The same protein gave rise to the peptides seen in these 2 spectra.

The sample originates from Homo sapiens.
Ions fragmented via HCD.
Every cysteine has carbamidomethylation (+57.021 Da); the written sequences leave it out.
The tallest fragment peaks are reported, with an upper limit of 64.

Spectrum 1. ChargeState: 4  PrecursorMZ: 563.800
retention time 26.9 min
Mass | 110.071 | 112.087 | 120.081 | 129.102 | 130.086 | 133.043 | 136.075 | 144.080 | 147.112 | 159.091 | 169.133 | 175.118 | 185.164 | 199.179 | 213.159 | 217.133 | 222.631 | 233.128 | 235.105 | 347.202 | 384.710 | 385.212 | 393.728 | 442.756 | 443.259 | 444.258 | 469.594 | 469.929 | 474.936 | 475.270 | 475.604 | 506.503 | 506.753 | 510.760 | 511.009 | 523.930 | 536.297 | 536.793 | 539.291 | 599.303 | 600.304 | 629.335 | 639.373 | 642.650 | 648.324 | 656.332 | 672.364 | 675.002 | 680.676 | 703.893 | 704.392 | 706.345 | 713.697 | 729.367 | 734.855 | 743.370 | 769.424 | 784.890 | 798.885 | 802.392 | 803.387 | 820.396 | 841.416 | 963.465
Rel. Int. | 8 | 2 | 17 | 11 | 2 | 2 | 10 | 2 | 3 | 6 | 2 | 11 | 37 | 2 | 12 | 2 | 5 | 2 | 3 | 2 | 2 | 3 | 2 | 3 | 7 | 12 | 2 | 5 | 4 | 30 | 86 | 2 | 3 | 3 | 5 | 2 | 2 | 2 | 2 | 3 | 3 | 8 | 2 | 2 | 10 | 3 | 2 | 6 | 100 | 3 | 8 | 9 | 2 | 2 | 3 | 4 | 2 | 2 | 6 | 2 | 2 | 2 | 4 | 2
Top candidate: IVPFREQAWQRPDGQPATR
P(correct): 99%
Ions assigned:
- Imm-R-NH3, 112.087
- Imm-F, 120.081
- Imm-W, 159.091
- y1, 175.118
- a2, 185.164
- b2, 213.159
- y4 2+, 222.631
- y3, 347.202
- y4, 444.258
- y17 4+, 510.760
- y17 4+ iso1, 511.009
- y15 3+, 599.303
- y6, 629.335
- y16 3+, 648.324
- y11 2+, 656.332
- y17 3+, 680.676
- y18 3+, 713.697
- PFREQA internal, 729.367
- y14 2+, 820.396
- y8, 841.416
- y16-NH3 2+, 963.465

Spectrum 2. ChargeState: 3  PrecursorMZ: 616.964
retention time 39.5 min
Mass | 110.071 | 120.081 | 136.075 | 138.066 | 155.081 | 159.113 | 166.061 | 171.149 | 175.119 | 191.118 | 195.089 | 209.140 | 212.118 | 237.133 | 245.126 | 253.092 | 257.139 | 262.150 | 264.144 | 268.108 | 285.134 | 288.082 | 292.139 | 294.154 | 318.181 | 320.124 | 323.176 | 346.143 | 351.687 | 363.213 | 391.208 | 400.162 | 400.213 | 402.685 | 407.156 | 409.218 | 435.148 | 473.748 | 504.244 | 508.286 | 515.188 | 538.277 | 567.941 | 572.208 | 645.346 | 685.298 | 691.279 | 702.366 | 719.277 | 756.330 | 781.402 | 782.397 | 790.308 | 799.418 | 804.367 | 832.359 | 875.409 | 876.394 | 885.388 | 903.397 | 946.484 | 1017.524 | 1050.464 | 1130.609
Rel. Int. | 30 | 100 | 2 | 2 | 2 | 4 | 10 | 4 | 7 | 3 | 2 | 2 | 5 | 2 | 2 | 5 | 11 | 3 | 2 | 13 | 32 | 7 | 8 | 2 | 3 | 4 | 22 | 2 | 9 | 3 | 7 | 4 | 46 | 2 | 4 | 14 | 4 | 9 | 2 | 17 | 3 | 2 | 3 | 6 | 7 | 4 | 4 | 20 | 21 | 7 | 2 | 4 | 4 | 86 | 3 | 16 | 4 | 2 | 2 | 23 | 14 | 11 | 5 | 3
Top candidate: FHDDGFLAFPGHVFSR
P(correct): 99%
Ions assigned:
- Imm-H, 110.071
- Imm-F, 120.081
- PG internal, 155.081
- y1, 175.119
- GH internal, 195.089
- HV-CO internal, 209.140
- HV internal, 237.133
- y2-NH3, 245.126
- HD internal, 253.092
- a2, 257.139
- y2, 262.150
- b2, 285.134
- DDG internal, 288.082
- PGH internal, 292.139
- GHV internal, 294.154
- GFL internal, 318.181
- DGF internal, 320.124
- y5 2+, 323.176
- y6 2+, 351.687
- y3-H2O, 391.208
- b3, 400.162
- y7 2+, 400.213
- y3, 409.218
- DDGF internal, 435.148
- y8 2+, 473.748
- y4, 508.286
- b4, 515.188
- PGHVF internal, 538.277
- y15 3+, 567.941
- b5, 572.208
- y5, 645.346
- a6, 691.279
- y6, 702.366
- b6, 719.277
- y7-H2O, 781.402
- y7-NH3, 782.397
- y7, 799.418
- a7, 804.367
- b7, 832.359
- b8-H2O, 885.388
- b8, 903.397
- y8, 946.484
- y9, 1017.524
- b9, 1050.464
- y10, 1130.609

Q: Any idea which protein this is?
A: Basement membrane-specific heparan sulfate proteoglycan core protein (HSPG2, P98160).